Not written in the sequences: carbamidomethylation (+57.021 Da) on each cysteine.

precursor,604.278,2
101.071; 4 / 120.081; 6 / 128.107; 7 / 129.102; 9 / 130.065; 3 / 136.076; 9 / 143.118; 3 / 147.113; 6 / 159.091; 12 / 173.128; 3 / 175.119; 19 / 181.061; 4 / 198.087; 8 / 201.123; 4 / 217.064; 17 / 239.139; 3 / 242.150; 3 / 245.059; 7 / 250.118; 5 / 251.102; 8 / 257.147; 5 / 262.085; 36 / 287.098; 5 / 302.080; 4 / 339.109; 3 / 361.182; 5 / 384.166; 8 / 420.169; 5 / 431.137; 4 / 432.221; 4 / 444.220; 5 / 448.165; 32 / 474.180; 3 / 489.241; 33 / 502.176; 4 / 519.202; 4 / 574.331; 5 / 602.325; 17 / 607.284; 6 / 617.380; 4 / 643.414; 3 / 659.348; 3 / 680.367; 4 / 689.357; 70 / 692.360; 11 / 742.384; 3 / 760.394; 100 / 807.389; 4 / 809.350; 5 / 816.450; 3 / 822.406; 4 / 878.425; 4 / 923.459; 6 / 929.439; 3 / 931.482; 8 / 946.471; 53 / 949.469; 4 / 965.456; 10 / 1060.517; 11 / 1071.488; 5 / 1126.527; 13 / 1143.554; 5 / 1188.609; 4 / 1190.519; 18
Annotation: 175.119 -> y1, 361.182 -> y3, 432.221 -> y4, 489.241 -> y5, 602.325 -> y6, 689.357 -> y7, 760.394 -> y8, 946.471 -> y9, 1060.517 -> y10, 262.085 -> b2, 448.165 -> b3, 519.202 -> b4, 742.384 -> y8-H2O, 929.439 -> y9-NH3, 198.087 -> b2-CH4SO, 245.059 -> b2-NH3, 384.166 -> b3-CH4SO, 431.137 -> b3-NH3, 502.176 -> b4-NH3, 420.169 -> a3, 173.128 -> int(SL-CO), 201.123 -> int(SL), 242.150 -> int(LGA), 159.091 -> Imm-W
Likeliest peptide: M[Oxidation]NWASLGAGER
Reliability: high, 99%
PTMs: oxidation on M1
Chemical formula: C50H78N16O17S
Share of listed intensity explained: 65%
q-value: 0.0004
Order not fixed by the main ion series: G9-E10

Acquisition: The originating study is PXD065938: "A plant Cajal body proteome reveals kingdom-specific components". Organism: Nicotiana benthamiana. Experimental condition: material: leaf nuclear fractions and isolated Cajal bodies; extract: fluorescence-activated sorted nuclei and particles, crosslink reversed; method: label-free, Orbitrap Exploris 480, top20 HCD; pooled peak list. Enzyme used for proteolysis: trypsin. Processing: isotope clusters collapsed and converted to charge 1; other peaks left as measured.